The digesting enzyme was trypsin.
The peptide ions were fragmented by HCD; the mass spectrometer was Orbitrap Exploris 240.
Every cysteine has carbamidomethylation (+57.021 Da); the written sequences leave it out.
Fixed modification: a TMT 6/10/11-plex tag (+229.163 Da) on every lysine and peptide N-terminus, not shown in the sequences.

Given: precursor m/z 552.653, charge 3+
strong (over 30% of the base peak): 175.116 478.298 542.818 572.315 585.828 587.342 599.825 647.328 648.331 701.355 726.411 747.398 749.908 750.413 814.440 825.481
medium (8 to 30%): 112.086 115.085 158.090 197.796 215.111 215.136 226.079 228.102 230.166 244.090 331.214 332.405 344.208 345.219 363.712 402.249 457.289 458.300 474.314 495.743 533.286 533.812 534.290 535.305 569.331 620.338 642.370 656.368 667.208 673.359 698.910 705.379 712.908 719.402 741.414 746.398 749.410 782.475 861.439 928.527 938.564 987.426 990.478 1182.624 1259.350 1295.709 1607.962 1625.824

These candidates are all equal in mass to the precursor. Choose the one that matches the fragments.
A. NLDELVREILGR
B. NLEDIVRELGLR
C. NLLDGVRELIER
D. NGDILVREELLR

A fits best.

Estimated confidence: 99%
Fragment assignments: 112.086 (immonium R-NH3), 158.090 (y1-NH3), 175.116 (y1), 215.111 (y2-NH3), 230.166 (intact tag), 344.208 (b1), 345.219 (y3), 363.712 (y6-NH3^2+), 457.289 (b2), 458.300 (y4), 478.298 (y8^2+), 533.812 (y9-H2O^2+), 535.305 (b7^2+), 542.818 (y9^2+), 569.331 (y5-H2O), 572.315 (b3), 587.342 (y5), 599.825 (b8^2+), 656.368 (b9^2+), 673.359 (a4), 701.355 (b4), 712.908 (b10^2+), 726.411 (y6-NH3), 741.414 (b11^2+), 814.440 (b5), 825.481 (y7-NH3), 938.564 (y8-NH3), 1182.624 (y10-NH3), 1295.709 (y11-NH3)